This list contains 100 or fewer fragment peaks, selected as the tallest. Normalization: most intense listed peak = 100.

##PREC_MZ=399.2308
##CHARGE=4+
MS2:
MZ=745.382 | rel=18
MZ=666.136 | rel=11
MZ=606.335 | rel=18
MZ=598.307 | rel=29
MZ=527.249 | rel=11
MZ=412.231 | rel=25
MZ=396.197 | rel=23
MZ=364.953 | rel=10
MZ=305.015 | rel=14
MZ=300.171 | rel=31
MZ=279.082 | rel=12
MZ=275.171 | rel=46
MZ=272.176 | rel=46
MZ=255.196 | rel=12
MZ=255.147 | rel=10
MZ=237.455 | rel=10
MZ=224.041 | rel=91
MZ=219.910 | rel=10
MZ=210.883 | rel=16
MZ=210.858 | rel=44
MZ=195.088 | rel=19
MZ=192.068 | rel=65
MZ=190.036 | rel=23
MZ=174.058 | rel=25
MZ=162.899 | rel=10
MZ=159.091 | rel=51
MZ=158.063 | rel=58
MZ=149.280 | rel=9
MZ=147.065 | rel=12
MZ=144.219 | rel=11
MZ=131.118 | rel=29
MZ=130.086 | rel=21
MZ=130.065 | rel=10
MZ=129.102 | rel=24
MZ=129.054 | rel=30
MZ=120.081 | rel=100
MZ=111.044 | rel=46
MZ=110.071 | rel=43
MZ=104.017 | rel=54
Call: LQQRPLLFWHGAK
Match confidence: 0.90
Modifications: none | Elemental formula: C76H116N22O16 | Mass error: +0.1 ppm | Cleavages seen: 4 of 12 | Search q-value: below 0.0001 | Source protein: Putative esterase YitV (yitV, P70948) | Protein positions: 188-200 | Order not fixed by the main ion series: L1-L7, G11-K13
Fragment ions: 120.081 imm F, 159.091 imm W, 275.171 y3, 110.071 imm H, 598.307 y5, 412.231 y4, 129.102 y1-H2O, 130.086 y1-NH3, 745.382 y6, 606.335 b5-NH3, 255.147 b4-NH3 2+

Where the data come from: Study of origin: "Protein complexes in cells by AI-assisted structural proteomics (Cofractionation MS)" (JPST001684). Organism of origin: Bacillus subtilis subsp. subtilis str. 168. Proteins were digested with trypsin. For these measurements the instrument was Q Exactive.